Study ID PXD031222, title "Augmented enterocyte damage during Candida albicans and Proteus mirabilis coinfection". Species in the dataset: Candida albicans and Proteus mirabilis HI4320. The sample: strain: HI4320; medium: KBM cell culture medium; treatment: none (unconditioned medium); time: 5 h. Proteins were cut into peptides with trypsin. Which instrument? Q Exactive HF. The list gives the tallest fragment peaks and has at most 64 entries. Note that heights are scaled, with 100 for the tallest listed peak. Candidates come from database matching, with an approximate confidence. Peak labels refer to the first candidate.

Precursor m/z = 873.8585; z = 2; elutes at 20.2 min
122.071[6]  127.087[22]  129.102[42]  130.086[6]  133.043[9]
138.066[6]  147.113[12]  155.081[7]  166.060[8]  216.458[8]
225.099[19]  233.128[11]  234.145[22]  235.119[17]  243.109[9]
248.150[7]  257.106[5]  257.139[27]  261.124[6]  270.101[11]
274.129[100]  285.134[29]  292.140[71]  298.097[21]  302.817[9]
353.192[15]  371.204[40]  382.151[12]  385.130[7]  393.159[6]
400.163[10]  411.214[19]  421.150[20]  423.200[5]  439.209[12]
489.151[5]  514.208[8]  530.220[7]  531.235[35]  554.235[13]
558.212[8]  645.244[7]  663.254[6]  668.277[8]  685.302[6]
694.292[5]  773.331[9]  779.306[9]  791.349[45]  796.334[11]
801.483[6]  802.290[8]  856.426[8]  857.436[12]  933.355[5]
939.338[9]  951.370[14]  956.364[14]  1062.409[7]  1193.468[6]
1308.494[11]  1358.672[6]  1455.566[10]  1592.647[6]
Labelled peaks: 127.087 = a2, 129.102 = y1-H2O, 130.086 = y1-NH3, 133.043 = imm. C(cam), 147.113 = y1, 155.081 = b2, 225.099 = int HS, 233.128 = int PY-CO, 234.145 = y2, 235.119 = int PH, 243.109 = int NQ, 257.139 = int HF-CO, 261.124 = int PY, 270.101 = int C(+57.02)H-CO, 274.129 = b3-H2O, 285.134 = int HF, 292.140 = b3, 298.097 = int C(+57.02)H, 353.192 = y3-H2O, 371.204 = y3, 385.130 = int C(+57.02)HS, 400.163 = int HFD, 411.214 = a4, 421.150 = int C(+57.02)PY, 439.209 = b4, 514.208 = y4-NH3, 531.235 = y4, 554.235 = b5, 558.212 = int PYC(+57.02)H, 645.244 = int PYC(+57.02)HS, 668.277 = b6, 694.292 = y5, 773.331 = y6-H2O, 779.306 = b7-NH3, 791.349 = y6, 796.334 = b7, 933.355 = y7-H2O, 939.338 = b8-NH3, 951.370 = y7, 956.364 = b8, 1062.409 = y8-NH3, 1193.468 = y9, 1308.494 = y10, 1455.566 = y11, 1592.647 = y12
Top hit: GPHFDNQC(+57.02)PYC(+57.02)HSK
Estimated confidence: 0.99
Elemental formula: C74H103N23O23S2
Theoretical neutral mass: 1745.7039 Da
Matched intensity: 85%
Bond coverage: 12 of 13
Protein match: DNA helicase (PMI2478, B4EWU5)
Protein's organism: Proteus mirabilis
Neutral mass: 1745.702 Da
Order taken from the database: G1-P2